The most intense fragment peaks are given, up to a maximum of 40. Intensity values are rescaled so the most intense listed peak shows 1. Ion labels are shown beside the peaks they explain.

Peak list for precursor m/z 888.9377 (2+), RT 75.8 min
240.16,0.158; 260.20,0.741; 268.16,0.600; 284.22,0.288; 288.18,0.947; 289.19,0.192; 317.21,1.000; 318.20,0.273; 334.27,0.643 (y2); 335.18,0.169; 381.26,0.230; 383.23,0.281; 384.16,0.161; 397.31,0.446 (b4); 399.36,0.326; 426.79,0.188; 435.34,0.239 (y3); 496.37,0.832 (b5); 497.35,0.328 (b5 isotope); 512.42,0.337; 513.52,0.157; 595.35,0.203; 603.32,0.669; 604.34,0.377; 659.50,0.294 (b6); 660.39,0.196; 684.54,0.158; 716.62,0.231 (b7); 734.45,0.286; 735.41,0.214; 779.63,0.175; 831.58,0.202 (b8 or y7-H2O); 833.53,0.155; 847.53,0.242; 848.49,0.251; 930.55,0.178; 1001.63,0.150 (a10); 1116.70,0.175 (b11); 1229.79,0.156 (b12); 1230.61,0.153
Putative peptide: LDPAVYGDPTSLITWE (99%)
Mods: none
Monoisotopic mass: 1775.8618 Da
Precursor error: -0.5 ppm
Matched intensity: 28%
Cleavages seen: 8 of 15
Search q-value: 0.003

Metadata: The origin of the sample is Arabidopsis thaliana. Conditions of this sample: genotype: DCS4 overexpression (Flag tag); treatment: immunoprecipitation bait DCS4 (Flag tag). The digestion used trypsin. Mass spectrometer: Orbitrap Fusion. Fragmentation method: HCD. Expect fragment mass errors of up to 0.5 m/z.